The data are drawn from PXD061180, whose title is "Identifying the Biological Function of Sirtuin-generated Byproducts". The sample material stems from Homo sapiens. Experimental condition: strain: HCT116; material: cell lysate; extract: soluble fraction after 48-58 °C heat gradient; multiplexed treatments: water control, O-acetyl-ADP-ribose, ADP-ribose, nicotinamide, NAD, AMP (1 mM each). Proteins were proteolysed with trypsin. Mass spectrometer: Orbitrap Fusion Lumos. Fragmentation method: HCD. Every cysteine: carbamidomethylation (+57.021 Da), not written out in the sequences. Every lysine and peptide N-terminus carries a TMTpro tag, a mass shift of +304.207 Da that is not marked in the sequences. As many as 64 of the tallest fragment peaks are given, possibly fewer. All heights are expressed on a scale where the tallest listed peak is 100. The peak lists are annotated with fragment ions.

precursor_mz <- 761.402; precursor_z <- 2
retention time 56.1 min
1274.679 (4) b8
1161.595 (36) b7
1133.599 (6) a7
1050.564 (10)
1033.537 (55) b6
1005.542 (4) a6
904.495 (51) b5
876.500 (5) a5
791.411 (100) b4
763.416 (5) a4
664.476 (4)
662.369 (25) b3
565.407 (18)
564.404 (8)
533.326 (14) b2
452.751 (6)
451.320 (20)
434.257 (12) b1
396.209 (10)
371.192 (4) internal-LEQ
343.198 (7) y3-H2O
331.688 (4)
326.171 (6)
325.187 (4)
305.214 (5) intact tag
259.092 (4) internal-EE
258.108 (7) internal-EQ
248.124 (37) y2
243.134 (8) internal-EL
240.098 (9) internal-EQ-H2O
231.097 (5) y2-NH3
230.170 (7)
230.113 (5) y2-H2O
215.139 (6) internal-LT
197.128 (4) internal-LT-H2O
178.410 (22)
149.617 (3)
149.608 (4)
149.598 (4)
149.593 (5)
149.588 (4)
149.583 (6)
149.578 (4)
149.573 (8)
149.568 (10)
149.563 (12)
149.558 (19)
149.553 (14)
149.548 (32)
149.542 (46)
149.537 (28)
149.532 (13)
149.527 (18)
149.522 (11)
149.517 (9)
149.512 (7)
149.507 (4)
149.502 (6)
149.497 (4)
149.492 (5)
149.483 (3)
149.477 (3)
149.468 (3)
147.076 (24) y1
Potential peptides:
1. EVEELEQLTQ [99%]
Chemical formula: C59[13C]7H109N13[15N]2O25; Theoretical neutral mass: 1520.7895 Da; Explained intensity: 52%; Bonds covered: 9 of 9; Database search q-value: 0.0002; Protein: Zyxin (ZYX, Q15942); Location: 355-364; Organism: Homo sapiens; Observed mass: 1520.789 Da; Order not fixed by the main ion series: none